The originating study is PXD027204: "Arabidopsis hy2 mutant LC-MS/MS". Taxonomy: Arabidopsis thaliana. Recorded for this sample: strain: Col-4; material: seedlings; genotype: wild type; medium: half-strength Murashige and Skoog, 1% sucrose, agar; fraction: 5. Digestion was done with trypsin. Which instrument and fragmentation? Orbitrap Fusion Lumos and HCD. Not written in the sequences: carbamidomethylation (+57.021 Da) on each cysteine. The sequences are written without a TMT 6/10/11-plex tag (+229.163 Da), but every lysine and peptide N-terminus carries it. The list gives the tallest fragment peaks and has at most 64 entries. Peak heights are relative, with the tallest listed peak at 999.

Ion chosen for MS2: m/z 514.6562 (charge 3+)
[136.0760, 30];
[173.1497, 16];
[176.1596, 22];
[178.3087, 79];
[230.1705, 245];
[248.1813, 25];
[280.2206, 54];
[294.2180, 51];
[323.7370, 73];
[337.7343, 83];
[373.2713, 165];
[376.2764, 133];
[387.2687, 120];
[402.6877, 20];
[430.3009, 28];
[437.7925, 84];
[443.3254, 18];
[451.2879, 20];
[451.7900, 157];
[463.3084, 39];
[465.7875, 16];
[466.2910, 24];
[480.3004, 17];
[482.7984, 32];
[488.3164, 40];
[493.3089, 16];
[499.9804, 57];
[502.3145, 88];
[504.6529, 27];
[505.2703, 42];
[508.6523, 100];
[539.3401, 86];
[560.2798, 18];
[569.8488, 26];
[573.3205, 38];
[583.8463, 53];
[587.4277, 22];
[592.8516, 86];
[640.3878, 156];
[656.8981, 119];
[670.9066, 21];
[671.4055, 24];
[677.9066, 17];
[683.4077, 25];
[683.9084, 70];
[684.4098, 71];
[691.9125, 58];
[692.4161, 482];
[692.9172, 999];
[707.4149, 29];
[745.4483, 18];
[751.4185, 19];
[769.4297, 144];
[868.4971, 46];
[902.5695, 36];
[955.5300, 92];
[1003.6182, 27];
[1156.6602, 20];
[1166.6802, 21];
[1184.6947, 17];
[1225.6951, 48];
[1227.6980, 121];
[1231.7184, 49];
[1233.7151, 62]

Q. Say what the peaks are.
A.
Imm-Y 136.0760
whole tag 230.1705
b1²⁺ 294.2180
b2²⁺ 337.7343
y1 376.2764
b3²⁺ 387.2687
b4²⁺ 451.7900
b5-H2O²⁺ 493.3089
b5²⁺ 502.3145
prec-H2O³⁺ 508.6523
y2 539.3401
b6²⁺ 583.8463
b1 587.4277
y3 640.3878
y4-H2O 751.4185
y4 769.4297
y5 868.4971
b4 902.5695
y6 955.5300
b5 1003.6182
b6 1166.6802

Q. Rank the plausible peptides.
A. KSVETYK
P(correct): 99%
Also possible: none

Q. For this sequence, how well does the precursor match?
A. Calculated m/z: 514.6551; error: +2.2 ppm.

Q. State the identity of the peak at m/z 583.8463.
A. The signal at m/z 583.8463 is annotated b6²⁺: the first 6 residues (KSVETY), charge 2+.